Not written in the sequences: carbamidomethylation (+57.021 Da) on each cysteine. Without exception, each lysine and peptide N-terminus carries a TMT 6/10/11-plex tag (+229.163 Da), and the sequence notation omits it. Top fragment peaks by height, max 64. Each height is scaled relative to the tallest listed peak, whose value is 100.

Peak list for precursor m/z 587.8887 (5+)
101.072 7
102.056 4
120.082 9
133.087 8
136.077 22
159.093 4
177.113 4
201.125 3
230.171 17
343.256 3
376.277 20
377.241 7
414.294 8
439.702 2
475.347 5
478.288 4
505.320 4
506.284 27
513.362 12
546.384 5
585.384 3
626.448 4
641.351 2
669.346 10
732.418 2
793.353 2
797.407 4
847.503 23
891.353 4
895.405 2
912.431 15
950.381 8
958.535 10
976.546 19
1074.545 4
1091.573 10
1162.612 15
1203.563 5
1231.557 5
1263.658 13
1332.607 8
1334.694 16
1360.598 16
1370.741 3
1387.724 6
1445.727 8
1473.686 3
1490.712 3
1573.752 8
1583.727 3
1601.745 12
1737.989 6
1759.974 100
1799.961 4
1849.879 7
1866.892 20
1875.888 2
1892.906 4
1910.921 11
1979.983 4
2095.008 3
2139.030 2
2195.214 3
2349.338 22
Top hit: FEYQDIPAELQATADEWREK plus a calcium ion in place of two protons (+37.947 Da), site not determined, very likely
Protein: Elongation factor G (fusA, Q0K611); Protein positions: 202-221; Species: Cupriavidus necator; Precursor neutral mass: 2934.407 Da
Matched peaks:
  506.284 b(2)
  847.503 y(4)
  136.077 Y immonium
  376.277 y(1)
  976.546 y(5)
  230.171 tag ion
  1334.694 y(9)
  1360.598 b(9)
  1162.612 y(7)
  1263.658 y(8)
  1601.745 b(11)
  669.346 b(3)
  1091.573 y(6)
  958.535 y(5)-H2O
  120.082 F immonium
  950.381 b(5)
  1445.727 y(10)-NH3
  1332.607 a(9)
  1573.752 a(11)
  101.072 Q immonium
  377.241 b(1)
  1231.557 b(8)
  1203.563 a(8)
  1074.545 y(6)-NH3
  505.320 y(2)
  797.407 b(4)
  478.288 a(2)
  102.056 E immonium
  159.093 W immonium
  1473.686 b(10)
  1583.727 b(11)-H2O
  641.351 a(3)
  2139.030 y(16)

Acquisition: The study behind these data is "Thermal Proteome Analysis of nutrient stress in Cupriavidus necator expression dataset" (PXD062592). Origin (species): Cupriavidus necator H16. Recorded for this sample: strain: H16; material: cells. The digestion used trypsin. The instrument was Q Exactive. These are deconvoluted peaks, so an ion of higher charge, the precursor included, can appear at its 1+ m/z.